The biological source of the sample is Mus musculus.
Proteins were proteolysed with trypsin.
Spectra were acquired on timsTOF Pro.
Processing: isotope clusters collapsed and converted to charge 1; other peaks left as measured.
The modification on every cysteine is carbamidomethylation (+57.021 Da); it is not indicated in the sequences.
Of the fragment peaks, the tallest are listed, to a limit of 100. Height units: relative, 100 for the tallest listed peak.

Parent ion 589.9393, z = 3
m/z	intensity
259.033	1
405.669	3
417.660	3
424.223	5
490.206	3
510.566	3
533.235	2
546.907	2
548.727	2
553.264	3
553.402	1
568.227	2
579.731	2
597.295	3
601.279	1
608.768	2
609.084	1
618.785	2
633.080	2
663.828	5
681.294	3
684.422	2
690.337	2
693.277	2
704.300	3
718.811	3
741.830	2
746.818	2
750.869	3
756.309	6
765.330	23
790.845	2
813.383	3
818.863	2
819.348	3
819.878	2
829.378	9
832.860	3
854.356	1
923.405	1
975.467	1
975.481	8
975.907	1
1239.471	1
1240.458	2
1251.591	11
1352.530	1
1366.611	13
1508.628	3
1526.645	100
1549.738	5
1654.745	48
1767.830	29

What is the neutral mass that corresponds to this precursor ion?
1766.796 Da [(m/z − 1.00728) × 3].

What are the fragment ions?
| m/z | ion |
|---|---|
| 690.337 | y5 |
| 818.863 | y12-H2O^2+ |
| 975.481 | y7 |
| 1251.591 | y9 |
| 1366.611 | y10 |
| 1508.628 | y11-H2O |
| 1526.645 | y11 |
| 1654.745 | y12 |
| 1767.830 | p |

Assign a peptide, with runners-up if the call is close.
1. IKCDFEERNQCLR (85%)
2. another sequence or form (15%)